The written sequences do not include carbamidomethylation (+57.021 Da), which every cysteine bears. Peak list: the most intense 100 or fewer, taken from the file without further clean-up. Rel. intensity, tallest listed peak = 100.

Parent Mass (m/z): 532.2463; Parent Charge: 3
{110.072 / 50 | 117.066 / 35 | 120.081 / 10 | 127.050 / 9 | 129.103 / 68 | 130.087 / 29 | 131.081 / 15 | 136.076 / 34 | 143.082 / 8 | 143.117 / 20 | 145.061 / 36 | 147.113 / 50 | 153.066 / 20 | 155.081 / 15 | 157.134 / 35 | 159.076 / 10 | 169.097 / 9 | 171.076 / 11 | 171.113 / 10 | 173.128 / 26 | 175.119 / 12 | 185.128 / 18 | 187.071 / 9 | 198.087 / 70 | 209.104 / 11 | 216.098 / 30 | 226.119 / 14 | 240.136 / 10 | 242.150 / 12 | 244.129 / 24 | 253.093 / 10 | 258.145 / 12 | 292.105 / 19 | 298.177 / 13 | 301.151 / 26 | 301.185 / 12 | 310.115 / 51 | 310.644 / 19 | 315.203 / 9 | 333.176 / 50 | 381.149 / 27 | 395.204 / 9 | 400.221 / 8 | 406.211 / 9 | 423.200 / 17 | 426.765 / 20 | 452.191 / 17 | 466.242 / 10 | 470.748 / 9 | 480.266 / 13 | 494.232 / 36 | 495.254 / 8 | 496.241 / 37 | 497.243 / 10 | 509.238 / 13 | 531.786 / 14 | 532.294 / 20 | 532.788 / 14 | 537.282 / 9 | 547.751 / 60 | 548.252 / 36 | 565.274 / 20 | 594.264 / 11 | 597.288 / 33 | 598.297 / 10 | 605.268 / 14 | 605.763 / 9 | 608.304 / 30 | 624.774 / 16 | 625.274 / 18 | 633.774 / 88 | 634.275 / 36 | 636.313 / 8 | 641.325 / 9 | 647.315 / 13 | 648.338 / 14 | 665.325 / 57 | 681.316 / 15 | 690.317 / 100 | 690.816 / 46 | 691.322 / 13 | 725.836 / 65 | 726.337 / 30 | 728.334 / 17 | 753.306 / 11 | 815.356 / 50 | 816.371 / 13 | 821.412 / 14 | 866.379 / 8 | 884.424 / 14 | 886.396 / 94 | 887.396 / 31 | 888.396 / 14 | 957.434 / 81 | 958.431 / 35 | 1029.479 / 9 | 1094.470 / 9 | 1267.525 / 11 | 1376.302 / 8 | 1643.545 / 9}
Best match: GSALGDHAASMTYGEK
Assignment confidence: confident
Theoretical neutral mass: 1593.7093 Da; Share of listed intensity explained: 70%; Backbone bonds with an ion: 13 of 15; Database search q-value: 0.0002; Protein: Tryptophan synthase beta chain (trpB, B0MDJ5); Position in protein: 269-284; Species: Anaerostipes caccae; Neutral mass: 1593.717 Da; Order taken from the database: G1-S2, G14-E15
Ion assignments: 110.07 = imm H | 117.07 = a(2) | 127.05 = b(2)-H2O | 129.10 = y(1)-H2O | 130.09 = y(1)-NH3 | 131.08 = int(SA-CO) | 136.08 = imm Y | 143.08 = int(AA) | 143.12 = int(LG-CO) | 145.06 = b(2) | 147.11 = y(1) | 157.13 = int(AL-CO) | 159.08 = int(SA) | 171.11 = int(LG) | 185.13 = int(AL) | 187.07 = int(GE) | 198.09 = b(3)-H2O | 209.10 = int(HA) | 216.10 = b(3) | 242.15 = int(ALG) | 253.09 = int(DH) | 258.15 = y(2)-H2O | 310.12 = int(GDH) | 310.64 = b(7)-H2O++ | 333.18 = y(3) | 381.15 = int(GDHA) | 423.20 = int(LGDH) | 496.24 = y(4) | 497.24 = y(4) iso1 | 547.75 = y(10)++ | 548.25 = y(10)++ iso1 | 597.29 = y(5) | 605.27 = y(11)++ | 624.77 = y(12)-H2O++ | 625.27 = y(12)-H2O++ iso1 | 633.77 = y(12)++ | 634.28 = y(12)++ iso1 | 681.32 = y(13)-H2O++ | 690.32 = y(13)++ | 690.82 = y(13)++ iso1 | 691.32 = y(13)++ iso2 | 725.84 = y(14)++ | 726.34 = y(14)++ iso1 | 728.33 = y(6) | 815.36 = y(7) | 886.40 = y(8) | 887.40 = y(8) iso1 | 888.40 = y(8) iso2 | 957.43 = y(9) | 958.43 = y(9) iso1

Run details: Organisms in this study: Anaerostipes caccae and Pseudoramibacter alactolyticus. Experimental condition: material: cells; time: mid-exponential phase. Protease: trypsin. MS/MS on Q Exactive, fragmentation by HCD.